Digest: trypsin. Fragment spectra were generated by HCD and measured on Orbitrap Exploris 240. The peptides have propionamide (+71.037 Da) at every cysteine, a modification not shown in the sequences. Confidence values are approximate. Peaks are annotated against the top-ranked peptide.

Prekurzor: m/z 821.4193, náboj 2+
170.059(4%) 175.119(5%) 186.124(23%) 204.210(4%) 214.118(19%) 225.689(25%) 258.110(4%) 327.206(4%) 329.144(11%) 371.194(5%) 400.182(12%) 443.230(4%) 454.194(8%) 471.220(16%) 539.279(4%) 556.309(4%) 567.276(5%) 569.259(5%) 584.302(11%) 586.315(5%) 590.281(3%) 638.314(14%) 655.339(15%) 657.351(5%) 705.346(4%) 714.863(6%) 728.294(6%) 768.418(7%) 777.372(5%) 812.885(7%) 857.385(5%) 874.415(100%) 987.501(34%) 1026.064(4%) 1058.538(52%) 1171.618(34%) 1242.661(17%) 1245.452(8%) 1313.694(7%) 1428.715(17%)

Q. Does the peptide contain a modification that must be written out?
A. Nope.

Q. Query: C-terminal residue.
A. R, arginine.

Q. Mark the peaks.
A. 175.12 [y1 +R], 777.37 [y7], 874.42 [y8 +P], 987.50 [y9 +L], 1058.54 [y10 +A], 1171.62 [y11 +L], 586.32 [y11²⁺], 1242.66 [y12 +A], 1313.69 [y13 +A], 657.35 [y13²⁺], 1428.72 [y14 +D], 714.86 [y14²⁺], 214.12 [b2 +NV], 329.14 [b3 +D], 400.18 [b4 +A], 471.22 [b5 +A], 584.30 [b6 +L], 655.34 [b7 +A], 768.42 [b8 +L], 857.39 [y8-NH3], 454.19 [b5-NH3], 567.28 [b6-NH3], 638.31 [b7-NH3], 186.12 [a2], 556.31 [a6], 258.11 [DAA internal], 371.19 [DAAL internal]

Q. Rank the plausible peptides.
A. NVDAALALPAHSYSGR (99%)

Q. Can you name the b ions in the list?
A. b2, b3, b4, b5, b6, b7 and b8.

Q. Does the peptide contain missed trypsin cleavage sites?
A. The peptide contains none.

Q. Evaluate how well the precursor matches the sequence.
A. Expected m/z 821.4208; deviation -1.8 ppm.

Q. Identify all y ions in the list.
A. y1, y7, y8, y9, y10, y11, y12, y13 and y14.